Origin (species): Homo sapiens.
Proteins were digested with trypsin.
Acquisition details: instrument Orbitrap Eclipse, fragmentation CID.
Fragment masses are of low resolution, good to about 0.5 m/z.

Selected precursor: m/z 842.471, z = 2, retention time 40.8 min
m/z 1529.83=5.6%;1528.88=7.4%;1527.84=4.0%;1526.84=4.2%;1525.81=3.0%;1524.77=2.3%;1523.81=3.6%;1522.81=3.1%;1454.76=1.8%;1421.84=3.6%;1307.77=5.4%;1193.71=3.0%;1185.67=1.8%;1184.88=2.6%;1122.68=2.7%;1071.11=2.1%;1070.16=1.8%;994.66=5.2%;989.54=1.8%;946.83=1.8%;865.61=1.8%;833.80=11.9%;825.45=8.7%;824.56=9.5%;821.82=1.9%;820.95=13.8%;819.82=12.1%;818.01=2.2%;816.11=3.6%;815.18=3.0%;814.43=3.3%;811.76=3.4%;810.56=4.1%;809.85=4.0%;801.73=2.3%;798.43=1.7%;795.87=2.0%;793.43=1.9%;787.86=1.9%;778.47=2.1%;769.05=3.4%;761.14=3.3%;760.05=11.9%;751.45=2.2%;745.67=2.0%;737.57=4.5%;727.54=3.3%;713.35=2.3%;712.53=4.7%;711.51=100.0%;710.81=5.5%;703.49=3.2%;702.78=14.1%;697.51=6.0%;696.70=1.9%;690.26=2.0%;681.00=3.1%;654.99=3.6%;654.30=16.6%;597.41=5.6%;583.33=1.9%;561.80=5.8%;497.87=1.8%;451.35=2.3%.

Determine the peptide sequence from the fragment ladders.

Since the precursor at m/z 842.471 has charge 2+, its neutral mass is 1682.927 Da.

For the b series, read from the N-terminus and start from a proton (1.007):
b1 737.57: +736.56 = K(+304.21) with the terminal +304.21
b2 865.61: +128.04 = Q
b3 994.66: +129.05 = E
b4 1122.68: +128.02 = Q
b5 1193.71: +71.03 = A
b6 1307.77: +114.06 = N
b7 1421.84: +114.07 = N
The gap from the last b ion to the whole peptide (MH+, less water) is 244.08, which corresponds to a gap, perhaps D + E, or F + P, or L/I + M, or M(+15.99) + P

Putting the steps together: [TMTpro]-K[TMTpro]QEQANN[244.08 Da]. This is not a full sequence.

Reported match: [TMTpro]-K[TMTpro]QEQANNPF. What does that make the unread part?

- PF: calculated 244.121, observed 244.08
Calculated mass 1682.924 Da; observed 1682.927 Da.

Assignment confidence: near certain
Explained peaks:
- 654.30: b6 2+
- 711.51: b7 2+
- 737.57: b1
- 760.05: b8 2+
- 833.80: prec-H2O 2+
- 865.61: b2
- 994.66: b3
- 1122.68: b4
- 1193.71: b5
- 1307.77: b6
- 1421.84: b7